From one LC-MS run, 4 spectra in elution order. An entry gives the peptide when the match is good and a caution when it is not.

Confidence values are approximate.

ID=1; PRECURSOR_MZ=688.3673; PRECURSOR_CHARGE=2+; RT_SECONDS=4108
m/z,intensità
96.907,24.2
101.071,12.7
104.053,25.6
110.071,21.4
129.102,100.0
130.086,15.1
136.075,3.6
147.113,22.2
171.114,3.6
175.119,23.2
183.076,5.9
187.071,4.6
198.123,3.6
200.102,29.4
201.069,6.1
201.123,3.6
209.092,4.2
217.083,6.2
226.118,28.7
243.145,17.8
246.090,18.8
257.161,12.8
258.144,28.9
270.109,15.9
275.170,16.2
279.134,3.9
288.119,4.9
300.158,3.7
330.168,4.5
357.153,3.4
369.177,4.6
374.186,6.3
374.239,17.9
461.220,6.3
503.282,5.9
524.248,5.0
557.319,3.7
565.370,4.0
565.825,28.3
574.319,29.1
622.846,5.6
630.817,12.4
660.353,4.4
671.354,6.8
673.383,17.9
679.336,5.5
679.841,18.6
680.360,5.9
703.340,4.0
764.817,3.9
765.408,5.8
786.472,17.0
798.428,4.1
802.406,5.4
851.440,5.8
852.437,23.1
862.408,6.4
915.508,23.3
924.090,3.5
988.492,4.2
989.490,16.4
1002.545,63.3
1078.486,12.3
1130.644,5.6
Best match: M[Oxidation]NK[Methyl]GELVDAVAAK
Confidence: favoured
Close rivals: none found
Explained peaks: {"104.053": "imm. M", "129.102": "y1-H2O", "130.086": "y1-NH3", "147.113": "y1", "201.123": "y2-NH3", "300.158": "GEL internal", "461.220": "b4", "574.319": "y6", "673.383": "y7", "679.841": "p-NH3++", "703.340": "b6", "786.472": "y8", "802.406": "b7", "915.508": "y9", "988.492": "b9"}

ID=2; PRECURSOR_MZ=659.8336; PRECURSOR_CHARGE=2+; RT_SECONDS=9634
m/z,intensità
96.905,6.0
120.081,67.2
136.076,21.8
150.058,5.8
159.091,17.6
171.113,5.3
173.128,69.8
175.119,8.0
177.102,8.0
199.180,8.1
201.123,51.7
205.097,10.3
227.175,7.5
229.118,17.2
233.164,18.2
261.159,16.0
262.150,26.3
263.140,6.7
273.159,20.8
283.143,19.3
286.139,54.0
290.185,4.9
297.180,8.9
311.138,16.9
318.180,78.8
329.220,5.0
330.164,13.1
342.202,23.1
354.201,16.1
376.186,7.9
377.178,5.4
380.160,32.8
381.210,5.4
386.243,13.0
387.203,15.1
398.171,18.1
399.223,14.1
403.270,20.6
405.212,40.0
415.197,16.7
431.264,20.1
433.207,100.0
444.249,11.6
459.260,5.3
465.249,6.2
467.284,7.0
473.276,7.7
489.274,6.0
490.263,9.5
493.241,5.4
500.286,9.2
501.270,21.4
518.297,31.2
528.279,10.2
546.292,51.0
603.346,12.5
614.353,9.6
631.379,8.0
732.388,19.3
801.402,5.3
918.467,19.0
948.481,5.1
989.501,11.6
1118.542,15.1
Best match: ISEARELSDE[Methyl]R
Confidence: probable
Close rivals: none found
Bond coverage: 6 of 10; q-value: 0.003
Explained peaks: {"173.128": "a2", "175.119": "y1", "201.123": "b2", "318.180": "y2", "330.164": "b3", "415.197": "y3-H2O", "433.207": "y3", "918.467": "y7", "989.501": "y8", "1118.542": "y9"}

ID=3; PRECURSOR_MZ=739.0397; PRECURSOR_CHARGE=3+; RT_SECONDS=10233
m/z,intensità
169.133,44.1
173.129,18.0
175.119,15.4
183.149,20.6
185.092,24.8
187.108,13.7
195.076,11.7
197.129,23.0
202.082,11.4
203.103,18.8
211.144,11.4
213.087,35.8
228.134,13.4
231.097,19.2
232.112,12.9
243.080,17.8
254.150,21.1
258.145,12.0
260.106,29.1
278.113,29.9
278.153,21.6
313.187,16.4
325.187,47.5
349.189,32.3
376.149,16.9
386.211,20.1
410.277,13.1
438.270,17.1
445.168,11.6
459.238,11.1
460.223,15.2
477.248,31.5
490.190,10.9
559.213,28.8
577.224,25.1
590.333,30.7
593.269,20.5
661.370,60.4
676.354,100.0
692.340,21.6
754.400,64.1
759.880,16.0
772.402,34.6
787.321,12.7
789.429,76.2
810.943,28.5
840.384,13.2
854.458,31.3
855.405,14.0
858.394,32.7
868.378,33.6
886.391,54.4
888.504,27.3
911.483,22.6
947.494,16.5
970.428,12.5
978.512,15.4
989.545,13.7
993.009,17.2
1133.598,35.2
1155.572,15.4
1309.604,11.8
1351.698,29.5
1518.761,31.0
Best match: no reliable match

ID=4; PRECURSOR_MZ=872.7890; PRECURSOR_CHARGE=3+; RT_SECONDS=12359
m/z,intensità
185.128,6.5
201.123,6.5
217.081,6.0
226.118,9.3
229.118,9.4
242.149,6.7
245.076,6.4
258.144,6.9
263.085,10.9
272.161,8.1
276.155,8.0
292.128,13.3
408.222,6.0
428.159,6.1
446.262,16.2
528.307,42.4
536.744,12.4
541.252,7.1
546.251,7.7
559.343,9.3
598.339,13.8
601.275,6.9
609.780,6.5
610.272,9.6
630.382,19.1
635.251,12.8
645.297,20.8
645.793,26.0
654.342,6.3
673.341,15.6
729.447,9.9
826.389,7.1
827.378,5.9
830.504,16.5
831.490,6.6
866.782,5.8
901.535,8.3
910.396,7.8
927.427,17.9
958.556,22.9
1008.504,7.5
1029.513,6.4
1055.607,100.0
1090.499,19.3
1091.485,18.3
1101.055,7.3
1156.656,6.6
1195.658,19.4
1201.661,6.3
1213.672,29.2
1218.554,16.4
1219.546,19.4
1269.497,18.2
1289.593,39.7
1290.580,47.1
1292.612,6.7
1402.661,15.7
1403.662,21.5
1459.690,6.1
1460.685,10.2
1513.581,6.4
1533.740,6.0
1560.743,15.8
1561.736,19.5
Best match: C[Carbamidomethyl]LN[Ammonia-loss]GLRETYQALGTPGSSVAVAIQK
Confidence: outside chance
Close rivals: none found
Explained peaks: {"242.149": "ALG internal", "258.144": "y2-NH3", "272.161": "LGT internal", "428.159": "b4", "536.744": "b9-H2O++", "541.252": "b5", "601.275": "b10-NH3++", "609.780": "b10++", "645.297": "b11++", "826.389": "b7", "866.782": "p-H2O+++", "910.396": "b8-NH3", "927.427": "b8", "1090.499": "b9", "1218.554": "b10", "1289.593": "b11", "1402.661": "b12", "1403.662": "b12 iso1", "1459.690": "b13", "1460.685": "b13 iso1", "1560.743": "b14", "1561.736": "b14 iso1"}

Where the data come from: Proteolytic enzyme: trypsin. How were the spectra acquired? On Q Exactive, using HCD.